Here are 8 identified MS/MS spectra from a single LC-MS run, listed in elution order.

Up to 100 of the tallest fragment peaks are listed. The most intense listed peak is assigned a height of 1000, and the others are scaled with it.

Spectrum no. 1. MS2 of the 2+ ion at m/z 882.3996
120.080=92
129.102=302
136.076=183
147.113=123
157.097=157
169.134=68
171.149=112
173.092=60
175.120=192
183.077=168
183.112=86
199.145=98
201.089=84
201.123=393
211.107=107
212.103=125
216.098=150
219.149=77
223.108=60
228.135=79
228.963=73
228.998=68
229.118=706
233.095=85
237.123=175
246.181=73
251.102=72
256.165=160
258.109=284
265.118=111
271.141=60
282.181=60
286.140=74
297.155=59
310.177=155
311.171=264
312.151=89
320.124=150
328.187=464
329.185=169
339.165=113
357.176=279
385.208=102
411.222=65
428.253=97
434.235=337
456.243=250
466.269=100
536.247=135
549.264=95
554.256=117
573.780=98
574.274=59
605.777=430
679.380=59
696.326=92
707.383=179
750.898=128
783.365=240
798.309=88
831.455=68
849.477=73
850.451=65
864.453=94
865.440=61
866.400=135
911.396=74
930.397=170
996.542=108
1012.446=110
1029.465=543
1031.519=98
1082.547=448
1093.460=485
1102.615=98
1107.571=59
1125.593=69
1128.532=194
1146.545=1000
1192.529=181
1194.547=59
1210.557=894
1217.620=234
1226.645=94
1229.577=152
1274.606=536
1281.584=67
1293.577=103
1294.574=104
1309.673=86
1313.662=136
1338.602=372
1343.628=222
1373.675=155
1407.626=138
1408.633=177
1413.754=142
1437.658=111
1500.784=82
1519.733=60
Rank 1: EAGVNTVYM(ox)SFDGTTR
ID confidence: 99%
Not ruled out: none
Annotation: y1 (175.120); y4 (434.235); y5 (549.264); y6 (696.326); y7 (783.365); y8 (930.397); y9 (1093.460); y10 (1192.529); y11 (1293.577); y12 (1407.626); b2 (201.089); b3 (258.109); b4 (357.176); y8-CH4SO (866.400); y9-CH4SO (1029.465); y10-CH4SO (1128.532); y11-CH4SO (1229.577); y12-CH4SO (1343.628); b2-H2O (183.077); b4-H2O (339.165); b6-H2O (554.256); a2 (173.092); F immonium (120.080); Y immonium (136.076); y11 M+1 (1294.574); y12 M+1 (1408.633)
Likely co-fragmented peptide: EVVVGAPTTLM(ox)EAEM(ox)R, 2+, precursor 882.93. Ions: b2 (229.118); b3 (328.187); y6 (798.309); y7 (911.396); y8 (1012.446); y11 (1281.584); y12 (1338.602)

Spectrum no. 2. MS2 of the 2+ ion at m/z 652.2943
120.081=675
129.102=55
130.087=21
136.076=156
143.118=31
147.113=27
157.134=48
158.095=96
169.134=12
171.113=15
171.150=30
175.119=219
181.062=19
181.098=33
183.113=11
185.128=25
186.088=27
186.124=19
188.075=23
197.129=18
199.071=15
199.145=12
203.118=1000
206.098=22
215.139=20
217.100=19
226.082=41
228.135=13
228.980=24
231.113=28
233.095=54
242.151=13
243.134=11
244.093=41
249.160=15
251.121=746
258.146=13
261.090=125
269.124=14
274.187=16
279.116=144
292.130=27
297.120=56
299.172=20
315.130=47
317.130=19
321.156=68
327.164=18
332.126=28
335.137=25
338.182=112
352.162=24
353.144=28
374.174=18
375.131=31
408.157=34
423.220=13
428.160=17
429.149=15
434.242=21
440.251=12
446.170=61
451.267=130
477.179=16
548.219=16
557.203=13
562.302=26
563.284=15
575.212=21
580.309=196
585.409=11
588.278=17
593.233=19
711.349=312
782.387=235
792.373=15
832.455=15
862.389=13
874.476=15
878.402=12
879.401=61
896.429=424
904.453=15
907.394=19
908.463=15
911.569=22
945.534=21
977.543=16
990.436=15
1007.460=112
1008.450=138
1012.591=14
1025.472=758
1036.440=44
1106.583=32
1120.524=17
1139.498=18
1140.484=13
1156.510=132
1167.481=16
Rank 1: FMENAMEIYR
ID confidence: 99%
Not ruled out: none
Annotation: y1 (175.119); y2 (338.182); y3 (451.267); y4 (580.309); y5 (711.349); y6 (782.387); y7 (896.429); y8 (1025.472); y9 (1156.510); b2 (279.116); b3 (408.157); b5 (593.233); y2-NH3 (321.156); y3-NH3 (434.242); y4-H2O (562.302); y4-NH3 (563.284); y7-NH3 (879.401); y8-H2O (1007.460); y8-NH3 (1008.450); a2 (251.121); NA internal (186.088); EI-CO internal (215.139); EN-H2O internal (226.082); ME-CO internal (233.095); EI internal (243.134); EN internal (244.093); ME internal (261.090); ENA-H2O internal (297.120); ENA internal (315.130); NAM internal (317.130); AME internal (332.126); MEI internal (374.174); MEN internal (375.131); MENA internal (446.170); F immonium (120.081); Y immonium (136.076)

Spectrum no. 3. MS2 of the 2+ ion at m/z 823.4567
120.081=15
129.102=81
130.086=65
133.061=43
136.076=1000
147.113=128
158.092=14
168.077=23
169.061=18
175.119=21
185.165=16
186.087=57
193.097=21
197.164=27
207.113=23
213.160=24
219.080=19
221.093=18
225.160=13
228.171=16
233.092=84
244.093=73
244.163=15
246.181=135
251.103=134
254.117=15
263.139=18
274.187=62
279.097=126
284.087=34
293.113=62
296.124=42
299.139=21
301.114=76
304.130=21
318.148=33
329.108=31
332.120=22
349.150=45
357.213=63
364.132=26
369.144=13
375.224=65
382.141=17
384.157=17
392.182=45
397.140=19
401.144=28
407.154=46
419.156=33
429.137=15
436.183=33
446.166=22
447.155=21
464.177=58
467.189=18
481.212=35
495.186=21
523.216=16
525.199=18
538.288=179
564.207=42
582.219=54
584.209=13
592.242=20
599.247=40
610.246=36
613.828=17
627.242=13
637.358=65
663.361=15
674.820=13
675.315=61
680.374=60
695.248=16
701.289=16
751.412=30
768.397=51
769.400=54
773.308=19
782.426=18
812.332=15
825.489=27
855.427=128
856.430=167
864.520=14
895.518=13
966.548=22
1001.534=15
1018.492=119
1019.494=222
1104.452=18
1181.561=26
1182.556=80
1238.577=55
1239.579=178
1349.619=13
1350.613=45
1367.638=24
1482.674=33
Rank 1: IVVAFDHLAPPPDVR
ID confidence: 90%
Not ruled out: none
Annotation: y1 (175.119); y2 (274.187); y6 (680.374); y7 (751.412); b2 (213.160); b7 (782.426); b8 (895.518); b9 (966.548); y1-NH3 (158.092); a2 (185.165); F immonium (120.081)
Likely co-fragmented peptide: YDQGYYSMVYEVK, 2+, precursor 822.87. Ions: y1 (147.113); y2 (246.181); b2 (279.097); y3 (375.224); b3 (407.154); b4 (464.177); y4 (538.288); b5 (627.242); y5 (637.358); y6 (768.397); y7 (855.427); y8 (1018.492); y9 (1181.561); y10 (1238.577)

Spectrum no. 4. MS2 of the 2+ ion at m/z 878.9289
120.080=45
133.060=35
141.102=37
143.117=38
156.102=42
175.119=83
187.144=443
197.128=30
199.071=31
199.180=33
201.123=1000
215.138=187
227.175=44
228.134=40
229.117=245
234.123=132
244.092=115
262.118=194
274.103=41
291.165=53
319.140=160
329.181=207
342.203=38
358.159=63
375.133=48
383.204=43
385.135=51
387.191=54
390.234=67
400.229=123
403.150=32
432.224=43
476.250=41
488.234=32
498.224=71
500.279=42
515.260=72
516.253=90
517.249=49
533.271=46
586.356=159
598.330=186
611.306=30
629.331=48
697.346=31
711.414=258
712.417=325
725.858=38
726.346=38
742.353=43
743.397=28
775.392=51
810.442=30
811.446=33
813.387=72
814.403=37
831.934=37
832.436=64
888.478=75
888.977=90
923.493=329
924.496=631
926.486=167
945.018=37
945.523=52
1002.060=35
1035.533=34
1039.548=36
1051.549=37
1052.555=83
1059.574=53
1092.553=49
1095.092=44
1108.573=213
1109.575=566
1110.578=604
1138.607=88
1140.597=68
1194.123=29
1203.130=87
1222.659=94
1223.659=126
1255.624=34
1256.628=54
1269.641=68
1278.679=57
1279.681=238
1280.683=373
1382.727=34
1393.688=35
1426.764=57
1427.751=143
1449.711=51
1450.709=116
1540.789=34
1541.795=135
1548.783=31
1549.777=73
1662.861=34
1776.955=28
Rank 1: DQMLETILAHEDVSR
ID confidence: 90%
Not ruled out: none
Annotation: y1 (175.119); y4 (476.250); y6 (742.353); y7 (813.387); y9 (1039.548); y10 (1140.597); y11 (1269.641); y12 (1382.727); b2 (244.092); b3 (375.133)
Likely co-fragmented peptide: TINFGIGQPDLPTPQR, 2+, precursor 877.47. Ions: b2 (215.138); b3 (329.181); y3 (400.229); b5 (533.271); y5 (598.330); y6 (711.414); y8 (923.493); y9 (1051.549); y10 (1108.573); y12 (1278.679)

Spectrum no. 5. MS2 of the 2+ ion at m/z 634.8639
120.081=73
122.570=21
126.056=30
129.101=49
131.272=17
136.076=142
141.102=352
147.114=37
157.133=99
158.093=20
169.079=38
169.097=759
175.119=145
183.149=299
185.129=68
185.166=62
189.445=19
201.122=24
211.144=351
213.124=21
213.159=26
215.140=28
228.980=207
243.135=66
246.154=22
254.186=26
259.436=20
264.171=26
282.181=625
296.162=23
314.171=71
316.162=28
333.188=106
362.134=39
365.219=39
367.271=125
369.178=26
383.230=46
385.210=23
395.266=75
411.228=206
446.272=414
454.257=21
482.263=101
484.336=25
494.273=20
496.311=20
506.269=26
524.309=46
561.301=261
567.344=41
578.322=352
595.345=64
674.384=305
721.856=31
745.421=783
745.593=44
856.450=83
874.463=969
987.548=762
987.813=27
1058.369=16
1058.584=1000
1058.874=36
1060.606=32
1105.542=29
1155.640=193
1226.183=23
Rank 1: LPALEALDISAR
ID confidence: 99%
Not ruled out: none
Annotation: y1 (175.119); y2 (246.154); y3 (333.188); y4 (446.272); y5 (561.301); y6 (674.384); y7 (745.421); y8 (874.463); y9 (987.548); y9++ (494.273); y10 (1058.584); y11 (1155.640); y11++ (578.322); b2 (211.144); b3 (282.181); b4 (395.266); b5 (524.309); b6 (595.345); y1-NH3 (158.093); y3-NH3 (316.162); y8-H2O (856.450); b3-H2O (264.171); a2 (183.149); a3 (254.186); a4 (367.271); a5 (496.311); PA-CO internal (141.102); AL-CO internal (157.133); PA internal (169.097); AL internal (185.129); IS internal (201.122); LE-CO internal (215.140); LE internal (243.135); ALE-H2O internal (296.162); ALE internal (314.171); ALEA internal (385.210); PALEA internal (482.263)

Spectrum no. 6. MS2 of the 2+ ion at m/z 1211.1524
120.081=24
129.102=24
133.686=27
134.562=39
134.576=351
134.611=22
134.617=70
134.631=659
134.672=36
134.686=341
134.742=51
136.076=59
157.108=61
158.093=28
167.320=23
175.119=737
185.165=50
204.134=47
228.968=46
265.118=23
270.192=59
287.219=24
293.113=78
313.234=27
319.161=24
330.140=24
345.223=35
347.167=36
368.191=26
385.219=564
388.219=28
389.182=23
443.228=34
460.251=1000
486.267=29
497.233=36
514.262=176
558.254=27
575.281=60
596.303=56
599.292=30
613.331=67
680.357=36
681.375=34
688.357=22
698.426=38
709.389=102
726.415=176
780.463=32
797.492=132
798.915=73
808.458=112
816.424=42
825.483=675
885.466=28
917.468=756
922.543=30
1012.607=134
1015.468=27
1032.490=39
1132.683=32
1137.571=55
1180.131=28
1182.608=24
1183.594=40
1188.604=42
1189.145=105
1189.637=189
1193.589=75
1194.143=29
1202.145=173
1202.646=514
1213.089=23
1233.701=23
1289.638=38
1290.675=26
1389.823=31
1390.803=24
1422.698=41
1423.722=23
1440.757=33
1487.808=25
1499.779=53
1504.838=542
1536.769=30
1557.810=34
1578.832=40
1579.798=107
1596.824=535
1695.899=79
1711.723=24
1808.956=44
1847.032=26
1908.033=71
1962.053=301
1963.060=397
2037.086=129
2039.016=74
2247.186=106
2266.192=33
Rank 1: RLDEVIVPPLTGVDTGAIDLGDR
ID confidence: 99%
Not ruled out: none
Annotation: y1 (175.119); y3 (347.167); y4 (460.251); y5 (575.281); y6 (688.357); y8 (816.424); y9 (917.468); y10 (1032.490); y13 (1289.638); y15 (1499.779); y16 (1596.824); y16++ (798.915); y17 (1695.899); y18 (1808.956); y19 (1908.033); y20 (2037.086); b2 (270.192); b3 (385.219); b4 (514.262); b5 (613.331); b6 (726.415); b7 (825.483); b8 (922.543); b10 (1132.683); b13 (1389.823); b14 (1504.838); b18 (1847.032); b19 (1962.053); b22 (2247.186); y1-H2O (157.108); y1-NH3 (158.093); y3-NH3 (330.140); y4-NH3 (443.228); y5-NH3 (558.254); y10-NH3 (1015.468); y16-NH3 (1579.798); b3-NH3 (368.191); b4-NH3 (497.233); b5-NH3 (596.303); b6-NH3 (709.389); b7-NH3 (808.458); b14-NH3 (1487.808); a4 (486.267); a7 (797.492); prec-H2O++ (1202.145); prec-NH3++ (1202.646); b19 M+1 (1963.060)

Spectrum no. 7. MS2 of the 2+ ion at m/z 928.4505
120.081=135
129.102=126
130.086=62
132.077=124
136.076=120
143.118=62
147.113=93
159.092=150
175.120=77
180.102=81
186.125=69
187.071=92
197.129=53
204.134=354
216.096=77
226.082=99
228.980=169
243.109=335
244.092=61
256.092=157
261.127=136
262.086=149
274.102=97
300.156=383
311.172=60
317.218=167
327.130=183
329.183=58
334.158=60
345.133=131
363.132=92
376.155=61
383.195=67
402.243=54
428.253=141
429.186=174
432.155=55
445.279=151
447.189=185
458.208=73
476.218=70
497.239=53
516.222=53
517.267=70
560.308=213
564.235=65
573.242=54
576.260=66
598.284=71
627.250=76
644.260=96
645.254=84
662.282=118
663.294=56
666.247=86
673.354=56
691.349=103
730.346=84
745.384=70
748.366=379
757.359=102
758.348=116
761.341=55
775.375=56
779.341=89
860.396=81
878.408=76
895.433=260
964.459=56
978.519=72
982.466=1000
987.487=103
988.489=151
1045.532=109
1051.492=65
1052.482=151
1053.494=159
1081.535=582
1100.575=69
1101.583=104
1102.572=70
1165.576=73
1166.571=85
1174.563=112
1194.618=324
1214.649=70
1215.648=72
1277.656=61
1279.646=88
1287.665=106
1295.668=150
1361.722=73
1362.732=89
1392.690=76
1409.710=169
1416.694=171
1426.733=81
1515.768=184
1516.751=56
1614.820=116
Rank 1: ADLM(ox)NTLVSFGMDQIGK
ID confidence: 99%
Not ruled out: none
Annotation: y1 (147.113); y2 (204.134); y3 (317.218); y4 (445.279); y5 (560.308); y6 (691.349); y7 (748.366); y8 (895.433); y9 (982.466); y10 (1081.535); y11 (1194.618); y12 (1295.668); y13 (1409.710); b2 (187.071); b3 (300.156); b4 (447.189); b6 (662.282); y1-H2O (129.102); y1-NH3 (130.086); y2-H2O (186.125); y4-NH3 (428.253); y8-NH3 (878.408); y9-H2O (964.459); y12-H2O (1277.656); y13-NH3 (1392.690); b4-CH4SO (383.195); b5-CH4SO (497.239); b6-CH4SO (598.284); b6-NH3 (645.254); b7-H2O (757.359); NT internal (216.096); DQ internal (244.092); LM(ox) internal (261.127); M(ox)N internal (262.086); NTL-H2O internal (311.172); NTL internal (329.183); M(ox)NT internal (363.132); DLM(ox) internal (376.155); GMDQ internal (432.155); LM(ox)NT internal (476.218); F immonium (120.081)
Likely co-fragmented peptide: DGTAVYGEYDVVVEIEGKDLDDINR, 3+, precursor 928.78. Ions: y1 (175.120); b3 (274.102); y3 (402.243); y6 (745.384); y9 (1045.532); y10 (1174.563); y12 (1416.694); y13 (1515.768)

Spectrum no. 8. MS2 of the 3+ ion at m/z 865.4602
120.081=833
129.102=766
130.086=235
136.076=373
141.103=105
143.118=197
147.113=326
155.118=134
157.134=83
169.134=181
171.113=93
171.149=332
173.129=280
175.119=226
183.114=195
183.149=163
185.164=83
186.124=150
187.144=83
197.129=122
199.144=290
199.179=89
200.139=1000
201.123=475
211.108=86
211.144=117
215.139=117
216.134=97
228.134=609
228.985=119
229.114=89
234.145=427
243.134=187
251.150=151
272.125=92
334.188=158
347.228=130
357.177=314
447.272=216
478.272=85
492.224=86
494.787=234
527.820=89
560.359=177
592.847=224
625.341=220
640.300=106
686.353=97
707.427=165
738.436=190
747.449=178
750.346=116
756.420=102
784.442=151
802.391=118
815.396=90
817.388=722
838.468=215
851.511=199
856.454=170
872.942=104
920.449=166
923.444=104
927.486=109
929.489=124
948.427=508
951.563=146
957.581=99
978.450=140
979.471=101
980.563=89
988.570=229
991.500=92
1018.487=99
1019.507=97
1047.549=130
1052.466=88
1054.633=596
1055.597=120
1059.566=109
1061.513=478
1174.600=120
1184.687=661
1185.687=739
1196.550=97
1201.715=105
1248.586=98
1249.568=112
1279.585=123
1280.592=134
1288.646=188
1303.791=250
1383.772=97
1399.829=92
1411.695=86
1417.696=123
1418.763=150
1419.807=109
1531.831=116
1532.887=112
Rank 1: NLEEGKGSYFATLPVHLIFMLSK
ID confidence: 99%
Not ruled out: none
Annotation: y1 (147.113); y2 (234.145); y3 (347.228); y4 (478.272); y5 (625.341); y6 (738.436); y7 (851.511); y8 (988.570); y8++ (494.787); y10 (1184.687); y10++ (592.847); b2 (228.134); b3 (357.177); b8 (815.396); b9 (978.450); b11 (1196.550); y1-H2O (129.102); y1-NH3 (130.086); y2-H2O (216.134); b2-NH3 (211.108); b12-H2O (1279.585); b12-NH3 (1280.592); b12-H2O++ (640.300); a2 (200.139); PVH internal (334.188); LPVH internal (447.272); PVHLI internal (560.359); PVHLIF internal (707.427); F immonium (120.081); Y immonium (136.076); y10 M+1 (1185.687)

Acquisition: Conditions of this sample: organism: Metallosphaera javensis; material: whole cells; treatment: none (host monoculture). Digest: trypsin. For these measurements the instrument was Orbitrap Exploris 480 and fragmentation was done by HCD.